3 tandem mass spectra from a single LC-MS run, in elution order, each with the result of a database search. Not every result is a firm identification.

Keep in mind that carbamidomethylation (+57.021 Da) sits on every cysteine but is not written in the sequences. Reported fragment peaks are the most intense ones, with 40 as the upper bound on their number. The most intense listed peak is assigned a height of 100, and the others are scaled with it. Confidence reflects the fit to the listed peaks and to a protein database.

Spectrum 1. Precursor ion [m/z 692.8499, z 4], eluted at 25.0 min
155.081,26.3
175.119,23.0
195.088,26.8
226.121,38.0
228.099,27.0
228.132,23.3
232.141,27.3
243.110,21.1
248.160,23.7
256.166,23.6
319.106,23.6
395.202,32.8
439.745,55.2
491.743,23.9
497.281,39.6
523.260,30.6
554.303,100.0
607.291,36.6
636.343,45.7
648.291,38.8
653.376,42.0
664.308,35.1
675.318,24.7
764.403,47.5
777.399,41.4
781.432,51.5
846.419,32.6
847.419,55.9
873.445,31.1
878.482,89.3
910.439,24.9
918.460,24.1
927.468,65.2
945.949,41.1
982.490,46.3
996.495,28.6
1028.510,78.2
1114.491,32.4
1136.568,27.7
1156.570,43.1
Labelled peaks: y1 = 175.119, y5 = 497.281, y6 = 554.303, y7 = 653.376, y9 = 781.432, y10 = 878.482, y10++ = 439.745, y22++ = 996.495, b2 = 195.088, b6 = 607.291, b7 = 664.308, b8 = 777.399, b19++ = 910.439, b20++ = 945.949, b25++ = 1136.568, y7-NH3 = 636.343, y9-NH3 = 764.403, internal PG = 155.081, internal GAP = 226.121
Sequence: GHNGLQGLP(ox)GLAGHHGDQGAPGAVGPAGPR 40%

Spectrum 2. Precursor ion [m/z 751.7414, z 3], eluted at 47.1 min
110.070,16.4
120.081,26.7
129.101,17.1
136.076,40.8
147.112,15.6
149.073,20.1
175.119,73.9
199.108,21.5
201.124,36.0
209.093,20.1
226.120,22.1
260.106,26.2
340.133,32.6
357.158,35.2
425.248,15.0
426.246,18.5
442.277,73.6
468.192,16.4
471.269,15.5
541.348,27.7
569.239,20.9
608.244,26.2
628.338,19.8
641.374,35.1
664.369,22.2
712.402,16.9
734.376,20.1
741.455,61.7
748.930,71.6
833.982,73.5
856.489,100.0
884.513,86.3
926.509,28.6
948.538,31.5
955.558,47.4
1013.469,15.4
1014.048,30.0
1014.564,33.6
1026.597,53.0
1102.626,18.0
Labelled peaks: y1 = 175.119, y14++ = 748.930, y16++ = 833.982, y17++ = 884.513, y18++ = 948.538, y19++ = 1014.048, b2-H2O = 209.093, b3-H2O = 340.133, b4-H2O = 468.192, b5-H2O = 569.239, a2 = 199.108, internal PMQ = 357.158
Sequence: EPMQTGIKAVDSLVPIGRGQ(deam)R 75%

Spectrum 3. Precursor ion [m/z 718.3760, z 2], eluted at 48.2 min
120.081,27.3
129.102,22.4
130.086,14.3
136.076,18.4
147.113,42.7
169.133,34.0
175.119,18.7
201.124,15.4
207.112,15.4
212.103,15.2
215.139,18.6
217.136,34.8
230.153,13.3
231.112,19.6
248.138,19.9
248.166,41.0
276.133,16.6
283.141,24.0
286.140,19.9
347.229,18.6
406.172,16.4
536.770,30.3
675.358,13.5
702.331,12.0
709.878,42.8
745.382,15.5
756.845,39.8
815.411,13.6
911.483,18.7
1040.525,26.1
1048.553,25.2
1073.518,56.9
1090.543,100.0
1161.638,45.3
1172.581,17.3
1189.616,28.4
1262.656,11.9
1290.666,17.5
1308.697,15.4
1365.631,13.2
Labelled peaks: y1 = 175.119, y7 = 911.483, y8 = 1040.525, b2 = 212.103, b3 = 283.141, b10-H2O = 1172.581
Sequence: PNAIEHTLQWAR 80%

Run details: Organism: Bos taurus. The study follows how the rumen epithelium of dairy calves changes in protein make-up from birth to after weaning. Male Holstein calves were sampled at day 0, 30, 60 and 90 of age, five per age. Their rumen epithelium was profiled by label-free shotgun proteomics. Protein cleavage by trypsin. Data were collected with HCD fragmentation on Q Exactive HF.